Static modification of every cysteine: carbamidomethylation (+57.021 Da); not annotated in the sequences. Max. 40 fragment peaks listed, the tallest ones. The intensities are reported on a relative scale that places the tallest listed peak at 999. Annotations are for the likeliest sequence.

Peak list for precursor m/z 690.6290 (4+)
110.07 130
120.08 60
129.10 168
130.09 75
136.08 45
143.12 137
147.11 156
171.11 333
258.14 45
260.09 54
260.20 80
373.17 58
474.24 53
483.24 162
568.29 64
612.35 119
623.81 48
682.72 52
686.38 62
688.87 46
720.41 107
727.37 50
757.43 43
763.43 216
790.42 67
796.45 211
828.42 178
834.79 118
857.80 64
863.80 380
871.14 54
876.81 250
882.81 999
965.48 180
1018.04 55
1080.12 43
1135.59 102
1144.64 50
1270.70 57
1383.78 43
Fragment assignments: 110.07 immonium H | 129.10 y1-18 | 130.09 y1-17 | 143.12 a2 | 147.11 y1 | 171.11 b2 | 258.14 b3 | 260.09 internal GSD | 260.20 y2 | 373.17 b4 | 474.24 y8-18^2 | 483.24 y8^2 | 568.29 y10^2 | 612.35 y5 | 623.81 y11-17^2 | 682.72 y18^3 | 686.38 precursor-17^4 | 688.87 y12^2 | 720.41 y19^3 | 727.37 y6 | 763.43 y20^3 | 796.45 y21^3 | 828.42 y7 | 834.79 y22^3 | 863.80 y23^3 | 882.81 y24^3 | 965.48 y8 | 1080.12 y19^2 | 1135.59 y10 | 1144.64 y20^2 | 1383.78 b13
Interpretation: IGSDVELLLRTSVIQGIHTDHNTLK
Probability: 99%
Formula: C120H203N35O39
Calculated monoisotopic mass: 2758.4977 Da
Mass error: -3.9 ppm
Cleavages seen: 15 of 24
Organism: Homo sapiens
Neutral mass: 2758.487 Da
Residues the ladder does not order: L8-V13, I14-Q15, G16-I17, H21-T23

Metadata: The sample was sourced from Homo sapiens. Sample conditions: material: brain; extract: sarkosyl-insoluble fraction; method: label-free LC-MS/MS, Q Exactive Plus. Digestion of the proteins employed trypsin. Fragmentation used: HCD.